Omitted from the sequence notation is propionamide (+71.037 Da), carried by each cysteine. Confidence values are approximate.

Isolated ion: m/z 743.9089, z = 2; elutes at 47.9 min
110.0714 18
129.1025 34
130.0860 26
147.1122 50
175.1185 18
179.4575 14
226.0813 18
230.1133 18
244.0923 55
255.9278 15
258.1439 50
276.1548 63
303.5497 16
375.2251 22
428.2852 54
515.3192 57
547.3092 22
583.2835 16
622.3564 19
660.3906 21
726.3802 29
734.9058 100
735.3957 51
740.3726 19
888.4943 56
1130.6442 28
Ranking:
  ENLNKDLLTAVEK (prob. 99%)
Theoretical neutral mass: 1485.8039 Da; Explained intensity: 69%; Backbone bonds with an ion: 8 of 12; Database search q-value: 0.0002; Protein: Kynurenine 3-monooxygenase (KMO, A0A3Q1M294); Residues: 112-124; Organism: Bos taurus; Order not shown by the fragments: E1-N2, N4-K5, D6-L7, T9-A10
Assignments:
  129.1025 y(1)-18
  130.0860 y(1)-17
  147.1122 y(1)
  226.0813 b(2)-18
  244.0923 b(2)
  258.1439 y(2)-18
  276.1548 y(2)
  375.2251 y(3)
  547.3092 y(5)
  622.3564 y(11)(2+)
  660.3906 y(6)
  734.9058 precursor-18(2+)
  735.3957 precursor-17(2+)
  888.4943 y(8)
  1130.6442 y(10)

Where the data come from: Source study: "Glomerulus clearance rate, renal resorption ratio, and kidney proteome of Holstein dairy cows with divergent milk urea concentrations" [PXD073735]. Sample from Bos taurus. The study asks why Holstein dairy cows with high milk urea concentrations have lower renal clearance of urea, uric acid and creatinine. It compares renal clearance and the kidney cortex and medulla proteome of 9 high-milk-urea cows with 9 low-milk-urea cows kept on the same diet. Digestion protease: trypsin. Note that the instrument was Q Exactive HF.